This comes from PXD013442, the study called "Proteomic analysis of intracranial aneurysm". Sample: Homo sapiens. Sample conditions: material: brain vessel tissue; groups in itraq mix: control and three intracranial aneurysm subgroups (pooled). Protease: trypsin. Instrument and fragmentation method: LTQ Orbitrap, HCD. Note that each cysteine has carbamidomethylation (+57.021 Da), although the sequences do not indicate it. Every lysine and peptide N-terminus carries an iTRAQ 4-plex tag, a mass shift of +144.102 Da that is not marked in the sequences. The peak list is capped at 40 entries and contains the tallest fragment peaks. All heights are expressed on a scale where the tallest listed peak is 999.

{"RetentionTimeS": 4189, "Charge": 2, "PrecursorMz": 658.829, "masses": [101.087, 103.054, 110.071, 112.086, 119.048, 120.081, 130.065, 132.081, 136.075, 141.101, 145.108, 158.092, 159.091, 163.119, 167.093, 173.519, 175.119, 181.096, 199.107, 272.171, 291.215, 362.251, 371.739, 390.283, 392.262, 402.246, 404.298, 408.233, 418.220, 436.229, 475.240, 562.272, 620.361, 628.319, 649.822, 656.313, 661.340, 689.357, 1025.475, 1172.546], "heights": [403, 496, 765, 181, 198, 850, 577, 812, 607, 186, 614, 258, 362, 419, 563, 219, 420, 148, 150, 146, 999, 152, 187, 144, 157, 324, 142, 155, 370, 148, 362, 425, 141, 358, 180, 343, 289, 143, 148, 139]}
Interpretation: FGSGYVSGWGR - 0.99
Calculated mass: 1315.6431 Da | Intensity explained: 44% | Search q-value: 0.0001 | Protein match: Coagulation factor IX (F9, P00740) | Location: 348-358 | Measured neutral mass: 1315.643 Da | Residues whose order the peaks leave open: G2-S3, G4-Y5, W9-G10
Peak annotations:
* 112.086 = imm. R-NH3
* 120.081 = imm. F
* 136.075 = imm. Y
* 145.108 = cleaved tag
* 158.092 = y1-NH3
* 159.091 = imm. W
* 175.119 = y1
* 408.233 = a3
* 418.220 = y3
* 436.229 = b3
* 475.240 = y4
* 562.272 = y5
* 628.319 = a5
* 649.822 = prec-H2O^2
* 656.313 = b5
* 661.340 = y6
* 1025.475 = y10